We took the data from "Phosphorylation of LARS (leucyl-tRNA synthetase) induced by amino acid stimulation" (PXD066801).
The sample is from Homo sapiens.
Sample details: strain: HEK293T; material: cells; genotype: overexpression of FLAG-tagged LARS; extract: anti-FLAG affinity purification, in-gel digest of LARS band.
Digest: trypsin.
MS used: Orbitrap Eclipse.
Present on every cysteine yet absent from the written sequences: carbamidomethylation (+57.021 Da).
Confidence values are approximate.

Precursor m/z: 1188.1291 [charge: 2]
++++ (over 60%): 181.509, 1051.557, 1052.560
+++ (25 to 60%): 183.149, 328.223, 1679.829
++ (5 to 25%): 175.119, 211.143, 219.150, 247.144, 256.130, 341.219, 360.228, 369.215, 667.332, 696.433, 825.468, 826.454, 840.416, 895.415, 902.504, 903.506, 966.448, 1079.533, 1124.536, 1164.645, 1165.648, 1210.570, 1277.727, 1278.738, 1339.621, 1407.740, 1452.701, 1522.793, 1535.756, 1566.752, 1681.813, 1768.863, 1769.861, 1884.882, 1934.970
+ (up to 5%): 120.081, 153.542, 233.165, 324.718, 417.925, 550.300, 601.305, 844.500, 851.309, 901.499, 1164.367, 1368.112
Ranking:
1) HLEGLSEEAIMELNLPTGIPIV (99%)
Molecular formula: C106H175N25O34S
Monoisotopic mass: 2374.2454 Da
Mass error: -0.7 ppm
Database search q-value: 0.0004
Protein: Phosphoglycerate mutase 1 (PGAM1, P18669)
Location: 196-217
Species: Homo sapiens
Residues the ladder does not order: H1-L5, S6-E8, P16-G18, P20-V22
Explained peaks: 256.130: PTG internal | 328.223: y3 | 341.219: LNL internal | 369.215: LPTG internal | 550.300: b5 | 696.433: y7 | 840.416: b15^2+ | 895.415: b8 | 966.448: b9 | 1079.533: b10 | 1210.570: b11 | 1278.738: y12-H2O | 1339.621: b12 | 1452.701: b13 | 1566.752: b14 | 1679.829: b15 | 1934.970: b18